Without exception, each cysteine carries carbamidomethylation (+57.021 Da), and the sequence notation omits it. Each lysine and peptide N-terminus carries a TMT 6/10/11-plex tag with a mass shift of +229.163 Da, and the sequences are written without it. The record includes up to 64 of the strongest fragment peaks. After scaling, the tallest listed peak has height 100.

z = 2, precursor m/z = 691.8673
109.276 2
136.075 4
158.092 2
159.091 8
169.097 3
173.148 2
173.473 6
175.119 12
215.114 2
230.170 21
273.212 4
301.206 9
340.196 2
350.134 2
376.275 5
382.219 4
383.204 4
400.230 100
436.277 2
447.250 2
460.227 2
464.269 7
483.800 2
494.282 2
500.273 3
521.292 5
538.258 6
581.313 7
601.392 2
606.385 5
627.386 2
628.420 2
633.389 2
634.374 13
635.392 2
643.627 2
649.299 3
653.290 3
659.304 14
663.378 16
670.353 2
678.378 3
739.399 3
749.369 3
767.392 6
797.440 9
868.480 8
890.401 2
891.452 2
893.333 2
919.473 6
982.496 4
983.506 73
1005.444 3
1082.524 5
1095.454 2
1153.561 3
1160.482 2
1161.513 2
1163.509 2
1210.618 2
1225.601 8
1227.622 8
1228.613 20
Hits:
#1 AYGIYADPAGR	0.99
PTMs: only the fixed ones; Calculated monoisotopic mass: 1381.7193 Da; Explained intensity: 64%; Order not fixed by the main ion series: P8-G10
Fragment matches:
175.119	y1
400.230	y4
749.369	y7
919.473	y9
460.227	y9^2
1082.524	y10
301.206	b1
464.269	b2
521.292	b3
634.374	b4
797.440	b5
868.480	b6
983.506	b7
158.092	y1-NH3
215.114	y2-NH3
382.219	y4-H2O
383.204	y4-NH3
273.212	a1
436.277	a2
606.385	a4
169.097	internal PA
350.134	internal YAD
136.075	imm(Y)
230.170	whole tag

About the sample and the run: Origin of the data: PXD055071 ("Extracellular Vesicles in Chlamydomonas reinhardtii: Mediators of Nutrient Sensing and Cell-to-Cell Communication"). Source organism: Chlamydomonas reinhardtii. Conditions of this sample: material: extracellular vesicles from culture medium. Peptides were produced with trypsin as the protease. Note that the data were acquired on Orbitrap Fusion with HCD fragmentation.